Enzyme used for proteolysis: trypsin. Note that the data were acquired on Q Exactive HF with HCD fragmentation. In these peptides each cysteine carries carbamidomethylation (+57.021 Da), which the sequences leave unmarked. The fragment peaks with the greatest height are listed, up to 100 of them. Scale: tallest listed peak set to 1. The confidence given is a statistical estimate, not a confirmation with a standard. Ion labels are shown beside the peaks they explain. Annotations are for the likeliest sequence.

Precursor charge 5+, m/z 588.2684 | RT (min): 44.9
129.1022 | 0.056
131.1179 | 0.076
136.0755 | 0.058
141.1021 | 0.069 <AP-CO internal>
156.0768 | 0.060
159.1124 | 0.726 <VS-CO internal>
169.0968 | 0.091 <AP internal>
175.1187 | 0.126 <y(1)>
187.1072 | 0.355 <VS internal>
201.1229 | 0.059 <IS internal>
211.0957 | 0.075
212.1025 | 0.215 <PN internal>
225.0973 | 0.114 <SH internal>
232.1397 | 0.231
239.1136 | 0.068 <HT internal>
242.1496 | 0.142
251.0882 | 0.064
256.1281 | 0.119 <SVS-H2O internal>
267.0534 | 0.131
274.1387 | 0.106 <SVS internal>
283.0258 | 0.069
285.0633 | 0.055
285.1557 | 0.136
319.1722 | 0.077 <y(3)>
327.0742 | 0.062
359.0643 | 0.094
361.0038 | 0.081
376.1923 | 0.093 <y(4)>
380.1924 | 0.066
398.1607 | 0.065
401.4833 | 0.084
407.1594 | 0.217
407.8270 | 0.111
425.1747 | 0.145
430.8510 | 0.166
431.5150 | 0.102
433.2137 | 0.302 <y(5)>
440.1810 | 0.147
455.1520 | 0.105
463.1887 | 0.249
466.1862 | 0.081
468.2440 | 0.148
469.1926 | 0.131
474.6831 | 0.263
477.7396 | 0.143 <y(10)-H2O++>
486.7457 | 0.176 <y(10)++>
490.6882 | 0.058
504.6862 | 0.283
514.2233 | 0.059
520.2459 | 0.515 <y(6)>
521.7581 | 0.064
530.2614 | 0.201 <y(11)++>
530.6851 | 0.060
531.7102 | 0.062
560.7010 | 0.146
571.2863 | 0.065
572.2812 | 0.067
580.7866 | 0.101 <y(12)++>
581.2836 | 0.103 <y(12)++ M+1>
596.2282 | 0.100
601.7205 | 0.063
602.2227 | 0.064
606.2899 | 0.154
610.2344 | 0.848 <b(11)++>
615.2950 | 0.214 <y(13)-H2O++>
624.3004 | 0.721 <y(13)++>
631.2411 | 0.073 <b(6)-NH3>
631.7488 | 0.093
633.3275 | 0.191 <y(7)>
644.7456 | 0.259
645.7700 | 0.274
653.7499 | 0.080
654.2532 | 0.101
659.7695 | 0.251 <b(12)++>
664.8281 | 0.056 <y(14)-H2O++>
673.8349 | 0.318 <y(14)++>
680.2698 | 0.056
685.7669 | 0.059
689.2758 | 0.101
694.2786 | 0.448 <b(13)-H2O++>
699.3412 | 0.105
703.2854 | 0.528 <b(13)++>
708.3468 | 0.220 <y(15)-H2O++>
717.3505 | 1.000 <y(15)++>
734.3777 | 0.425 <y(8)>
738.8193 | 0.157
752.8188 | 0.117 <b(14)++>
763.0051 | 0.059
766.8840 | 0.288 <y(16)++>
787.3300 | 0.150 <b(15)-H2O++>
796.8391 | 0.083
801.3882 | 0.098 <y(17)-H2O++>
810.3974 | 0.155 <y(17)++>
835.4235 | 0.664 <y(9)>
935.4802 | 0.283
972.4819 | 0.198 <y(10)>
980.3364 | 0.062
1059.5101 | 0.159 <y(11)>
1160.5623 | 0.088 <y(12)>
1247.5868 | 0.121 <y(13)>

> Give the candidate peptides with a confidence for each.
ESRMSGECAPNVSVSVSTSHTTISGGGSR, 90%

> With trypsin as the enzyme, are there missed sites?
Yes, 1; the enzyme did not cut after R3.

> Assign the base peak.
Ion: y(15)++. m/z: 717.3505. Corresponds to the last 15 residues (SVSTSHTTISGGGSR), charge 2+.

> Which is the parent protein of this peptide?
Keratin, type II cytoskeletal 1 (KRT1, P04264), residues 490 to 518.